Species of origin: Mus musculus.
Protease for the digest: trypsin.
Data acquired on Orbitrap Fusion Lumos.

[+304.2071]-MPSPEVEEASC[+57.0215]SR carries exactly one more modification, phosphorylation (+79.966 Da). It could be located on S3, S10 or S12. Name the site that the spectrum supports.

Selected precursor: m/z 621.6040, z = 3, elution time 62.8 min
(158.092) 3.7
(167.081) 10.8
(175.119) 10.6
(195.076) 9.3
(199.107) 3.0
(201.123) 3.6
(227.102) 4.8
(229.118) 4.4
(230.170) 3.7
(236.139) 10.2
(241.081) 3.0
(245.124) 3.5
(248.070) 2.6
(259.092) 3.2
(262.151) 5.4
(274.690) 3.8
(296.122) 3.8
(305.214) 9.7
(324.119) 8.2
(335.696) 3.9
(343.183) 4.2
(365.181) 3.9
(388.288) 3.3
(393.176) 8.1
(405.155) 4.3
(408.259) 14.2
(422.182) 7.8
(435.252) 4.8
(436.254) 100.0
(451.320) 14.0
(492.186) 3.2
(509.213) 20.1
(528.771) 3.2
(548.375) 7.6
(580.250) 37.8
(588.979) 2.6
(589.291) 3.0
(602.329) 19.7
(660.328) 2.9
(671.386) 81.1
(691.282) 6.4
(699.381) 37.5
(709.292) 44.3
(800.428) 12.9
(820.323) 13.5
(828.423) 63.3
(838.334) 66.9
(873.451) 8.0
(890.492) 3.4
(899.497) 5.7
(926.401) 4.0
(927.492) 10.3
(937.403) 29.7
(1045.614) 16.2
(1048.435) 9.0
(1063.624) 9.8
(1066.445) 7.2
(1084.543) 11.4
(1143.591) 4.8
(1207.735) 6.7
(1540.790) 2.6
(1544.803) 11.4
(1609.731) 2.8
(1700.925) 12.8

It is on S3, making the peptide [+304.2071]-MPS[+79.9663]PEVEEASC[+57.0215]SR. y5 at 580.250, y6 at 709.292 and y7 at 838.334 can be matched with the modification on S3, but not with it on S10. Localization to S3 is in line with y5 at 580.250, y6 at 709.292 and y7 at 838.334; localization to S12 is not.

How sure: secure, 99%
Peaks accounted for: y1-17 158.092 | y1 175.119 | internal-PE-28 199.107 | internal-EV-28 201.123 | internal-PE 227.102 | internal-EV 229.118 | internal-EE-18 241.081 | y2-17 245.124 | internal-SC[+57.0215] 248.070 | internal-EE 259.092 | y2 262.151 | intact tag 305.214 | y3-17 405.155 | a1 408.259 | y3 422.182 | b1 436.254 | y4-17 492.186 | y4 509.213 | y5 580.250 | b3-98 602.329 | y6-18 691.282 | b4-98 699.381 | y6 709.292 | y7-18 820.323 | b5-98 828.423 | y7 838.334 | b5 926.401 | b6-98 927.492 | y8 937.403 | y9-18 1048.435 | y9 1066.445